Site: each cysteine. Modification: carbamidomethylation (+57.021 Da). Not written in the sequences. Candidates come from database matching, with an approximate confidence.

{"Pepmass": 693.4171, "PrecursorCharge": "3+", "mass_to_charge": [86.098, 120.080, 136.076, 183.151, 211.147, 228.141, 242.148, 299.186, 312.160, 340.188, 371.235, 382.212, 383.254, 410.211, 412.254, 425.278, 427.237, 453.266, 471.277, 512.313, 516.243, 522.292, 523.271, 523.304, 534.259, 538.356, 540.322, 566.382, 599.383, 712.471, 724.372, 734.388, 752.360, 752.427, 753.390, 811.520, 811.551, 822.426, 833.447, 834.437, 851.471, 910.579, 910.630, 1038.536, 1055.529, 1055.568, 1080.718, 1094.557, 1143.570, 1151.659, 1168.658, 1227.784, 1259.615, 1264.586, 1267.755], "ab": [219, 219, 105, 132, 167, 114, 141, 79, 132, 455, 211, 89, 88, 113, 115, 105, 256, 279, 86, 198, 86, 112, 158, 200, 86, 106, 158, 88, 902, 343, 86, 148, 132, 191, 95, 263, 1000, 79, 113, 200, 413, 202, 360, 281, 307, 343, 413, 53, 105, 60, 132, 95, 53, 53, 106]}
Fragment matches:
  86.098 Imm-L/I
  120.080 Imm-F
  183.151 int LP-28
  211.147 int LP
  312.160 int PDV
  371.235 y3-18
  410.211 b4-17
  427.237 b4
  523.304 b5-17
  540.322 b5
  599.383 y5
  712.471 y6
  734.388 b7-18
  811.551 y7
  833.447 b8-18
  834.437 b8-17
  851.471 b8
  1038.536 b10-17
  1055.568 b10
  1080.718 y10
  1168.658 b11
  1227.784 y11
Hits:
- QALNLPDVFGLVVLPLELK (0.99)
Cleavages seen: 9 of 18
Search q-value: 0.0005
Protein's organism: Homo sapiens
Order not fixed by the main ion series: Q1-N4, P6-V8, P15-K19

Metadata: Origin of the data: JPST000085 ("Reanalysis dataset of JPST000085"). The origin of the sample is Homo sapiens. Recorded for this sample: strain: 585A1 induced pluripotent stem cell line; material: cells. Proteolytic enzyme: trypsin. Measurements were performed with TripleTOF 5600 as the instrument.